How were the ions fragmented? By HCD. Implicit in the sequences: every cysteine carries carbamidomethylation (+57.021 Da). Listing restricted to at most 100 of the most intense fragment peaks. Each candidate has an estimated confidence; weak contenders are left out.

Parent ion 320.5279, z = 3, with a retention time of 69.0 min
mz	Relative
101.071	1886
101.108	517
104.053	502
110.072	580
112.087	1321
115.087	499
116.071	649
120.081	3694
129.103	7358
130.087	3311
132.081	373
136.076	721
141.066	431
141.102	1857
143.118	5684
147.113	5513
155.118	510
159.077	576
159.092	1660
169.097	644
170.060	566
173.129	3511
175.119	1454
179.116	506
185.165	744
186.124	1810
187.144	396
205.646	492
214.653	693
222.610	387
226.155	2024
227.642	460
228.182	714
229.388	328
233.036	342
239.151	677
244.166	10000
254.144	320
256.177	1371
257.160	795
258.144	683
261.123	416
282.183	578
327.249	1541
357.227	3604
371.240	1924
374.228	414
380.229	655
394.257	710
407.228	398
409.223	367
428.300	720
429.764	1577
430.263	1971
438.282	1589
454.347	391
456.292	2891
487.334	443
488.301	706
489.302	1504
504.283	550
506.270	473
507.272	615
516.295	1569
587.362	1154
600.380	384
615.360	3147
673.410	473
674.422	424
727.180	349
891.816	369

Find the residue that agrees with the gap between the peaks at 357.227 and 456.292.
The gap is 99.065, which matches valine (V), residue mass 99.068.

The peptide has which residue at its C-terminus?
K (lysine).

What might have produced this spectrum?
TVRVPYPK
Conf.: confident, 99%

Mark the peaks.
147.113 is y1 | 244.166 is y2 | 407.228 is y3 | 504.283 is y4 | 380.229 is y6²⁺ | 429.764 is y7²⁺ | 357.227 is b3 | 179.116 is b3²⁺ | 456.292 is b4 | 129.103 is y1-H2O | 130.087 is y1-NH3 | 226.155 is y2-H2O | 438.282 is b4-H2O | 173.129 is a2 | 428.300 is a4 | 516.295 is int(RVPY) | 101.108 is imm K | 112.087 is imm R-NH3 | 136.076 is imm Y